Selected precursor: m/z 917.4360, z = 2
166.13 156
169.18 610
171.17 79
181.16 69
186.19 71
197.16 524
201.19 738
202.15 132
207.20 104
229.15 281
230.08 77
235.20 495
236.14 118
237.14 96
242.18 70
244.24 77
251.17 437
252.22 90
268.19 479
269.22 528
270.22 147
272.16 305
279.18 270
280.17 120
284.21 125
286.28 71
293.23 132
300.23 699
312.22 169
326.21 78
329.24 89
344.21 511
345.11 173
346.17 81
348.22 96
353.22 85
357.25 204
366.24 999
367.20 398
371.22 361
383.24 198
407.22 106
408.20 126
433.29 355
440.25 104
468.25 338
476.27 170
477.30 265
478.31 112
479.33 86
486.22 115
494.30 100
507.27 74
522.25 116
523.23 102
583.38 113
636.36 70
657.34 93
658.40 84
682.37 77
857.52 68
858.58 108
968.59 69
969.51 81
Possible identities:
#1 DIDYENVQSLYQPHL, secure, 99%
Molecular formula: C82H120N20O28
Calculated mass: 1832.8581 Da
Error: -0.4 ppm
Matched intensity: 35%
Cleavages seen: 9 of 14
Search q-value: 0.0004
From protein: Hexamerin 110 (Hex110, A0A7M6UMR7)
Residues: 301-315
Residues whose order the peaks leave open: D1-I2, N6-Q8, S9-L10, H14-L15
Identified fragments: 366.24 y3, 201.19 a2, 269.22 y2, 344.21 b3, 251.17 y2-H2O, 229.15 b2, 477.30 y4-NH3, 476.27 y4-H2O, 478.31 y4-NH3 13C, 494.30 y4, 348.22 y3-H2O, 657.34 y5, 326.21 b3-H2O, 507.27 b4, 636.36 b5, 968.59 y8-NH3, 857.52 y7

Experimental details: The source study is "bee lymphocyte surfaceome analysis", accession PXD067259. Source species: Apis mellifera. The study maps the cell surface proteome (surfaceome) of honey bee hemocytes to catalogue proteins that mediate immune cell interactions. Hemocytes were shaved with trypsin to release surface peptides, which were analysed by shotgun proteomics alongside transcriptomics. The digesting enzyme was trypsin. MS instrument: Orbitrap Exploris 240 | fragmentation: HCD. The fragment scans are low resolution (about ±0.5 m/z).